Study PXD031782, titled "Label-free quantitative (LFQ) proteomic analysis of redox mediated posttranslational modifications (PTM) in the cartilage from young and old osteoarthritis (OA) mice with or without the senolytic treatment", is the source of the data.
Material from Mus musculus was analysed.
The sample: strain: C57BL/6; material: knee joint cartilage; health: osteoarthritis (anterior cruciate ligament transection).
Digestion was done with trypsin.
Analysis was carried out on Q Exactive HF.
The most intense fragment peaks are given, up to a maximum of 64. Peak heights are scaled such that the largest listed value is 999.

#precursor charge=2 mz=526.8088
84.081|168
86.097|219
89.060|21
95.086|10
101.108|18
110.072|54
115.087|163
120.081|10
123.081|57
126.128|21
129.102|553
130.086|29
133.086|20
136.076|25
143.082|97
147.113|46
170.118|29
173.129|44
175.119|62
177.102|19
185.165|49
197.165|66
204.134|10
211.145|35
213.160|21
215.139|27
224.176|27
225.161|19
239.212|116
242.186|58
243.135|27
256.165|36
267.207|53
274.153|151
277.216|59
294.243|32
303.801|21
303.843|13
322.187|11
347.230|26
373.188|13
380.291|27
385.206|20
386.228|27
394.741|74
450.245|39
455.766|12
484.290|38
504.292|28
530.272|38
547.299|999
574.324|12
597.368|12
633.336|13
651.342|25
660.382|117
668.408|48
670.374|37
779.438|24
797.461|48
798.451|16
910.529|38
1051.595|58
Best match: [Carbamyl]-VLEALHSIK, leaning
Neutral mass: 1051.603 Da
Assigned peaks:
84.081|168 <K-NH3 immonium>
86.097|219 <L/I immonium>
89.060|21 <n/a>
95.086|10 <n/a>
101.108|18 <K immonium>
110.072|54 <H immonium>
115.087|163 <a1+>
120.081|10 <n/a>
123.081|57 <n/a>
126.128|21 <n/a>
129.102|553 <y1-H2O+>
130.086|29 <y1-NH3+>
133.086|20 <n/a>
136.076|25 <n/a>
143.082|97 <b1+>
147.113|46 <y1+>
170.118|29 <n/a>
173.129|44 <n/a>
175.119|62 <n/a>
177.102|19 <n/a>
185.165|49 <n/a>
197.165|66 <n/a>
204.134|10 <n/a>
211.145|35 <n/a>
213.160|21 <n/a>
215.139|27 <n/a>
224.176|27 <n/a>
225.161|19 <n/a>
239.212|116 <n/a>
242.186|58 <y2-H2O+>
243.135|27 <n/a>
256.165|36 <b2+>
267.207|53 <n/a>
274.153|151 <n/a>
277.216|59 <n/a>
294.243|32 <n/a>
303.801|21 <n/a>
303.843|13 <n/a>
322.187|11 <ALH internal>
347.230|26 <y3+>
373.188|13 <n/a>
380.291|27 <n/a>
385.206|20 <b3+>
386.228|27 <n/a>
394.741|74 <n/a>
450.245|39 <n/a>
455.766|12 <y8++>
484.290|38 <y4+>
504.292|28 <n/a>
530.272|38 <n/a>
547.299|999 <n/a>
574.324|12 <n/a>
597.368|12 <y5+>
633.336|13 <n/a>
651.342|25 <n/a>
660.382|117 <n/a>
668.408|48 <y6+>
670.374|37 <n/a>
779.438|24 <y7-H2O+>
797.461|48 <y7+>
798.451|16 <n/a>
910.529|38 <y8+>
1051.595|58 <n/a>